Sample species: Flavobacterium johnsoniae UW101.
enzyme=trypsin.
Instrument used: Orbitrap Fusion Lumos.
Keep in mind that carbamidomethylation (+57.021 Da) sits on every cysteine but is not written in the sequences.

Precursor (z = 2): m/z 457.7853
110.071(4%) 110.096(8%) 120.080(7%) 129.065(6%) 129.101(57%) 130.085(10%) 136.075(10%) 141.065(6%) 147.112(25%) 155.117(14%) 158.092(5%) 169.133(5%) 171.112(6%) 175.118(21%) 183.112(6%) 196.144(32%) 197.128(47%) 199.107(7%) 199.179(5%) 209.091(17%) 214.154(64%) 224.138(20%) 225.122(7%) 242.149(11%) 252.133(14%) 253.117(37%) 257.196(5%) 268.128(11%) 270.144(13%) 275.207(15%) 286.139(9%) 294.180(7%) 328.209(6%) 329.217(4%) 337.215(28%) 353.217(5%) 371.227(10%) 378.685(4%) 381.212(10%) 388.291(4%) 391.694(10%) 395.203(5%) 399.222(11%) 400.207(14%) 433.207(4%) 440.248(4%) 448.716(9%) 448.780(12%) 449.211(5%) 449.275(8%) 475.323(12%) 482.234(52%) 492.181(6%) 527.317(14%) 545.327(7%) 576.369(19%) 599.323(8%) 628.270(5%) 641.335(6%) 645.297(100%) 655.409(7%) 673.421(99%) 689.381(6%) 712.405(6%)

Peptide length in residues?
Residues: 8.

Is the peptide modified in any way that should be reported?
No reportable modification.

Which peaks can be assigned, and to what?
673.421 -> y6; 214.154 -> a2; 129.101 -> y1-H2O; 337.215 -> y6^2; 147.112 -> y1; 224.138 -> b2-H2O; 576.369 -> y5; 275.207 -> y2; 527.317 -> int. PTSIK; 475.323 -> y4; 448.780 -> precursor-H2O^2; 242.149 -> b2; 268.128 -> int. PTS-H2O; 399.222 -> int. LPTS; 130.085 -> y1-NH3; 286.139 -> int. PTS; 449.275 -> precursor-NH3^2; 655.409 -> y6-H2O; 225.122 -> b2-NH3; 328.209 -> y6-H2O^2; 257.196 -> y2-H2O; 329.217 -> int. SIK; 440.248 -> b4; 388.291 -> y3

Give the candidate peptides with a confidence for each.
QLPTSIKK
Probability: 99%
Other candidates: none found

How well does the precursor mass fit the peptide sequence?
Theory gives m/z 457.7871; the error is then -4.0 ppm.

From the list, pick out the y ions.
y1, y2, y3, y4, y5 and y6.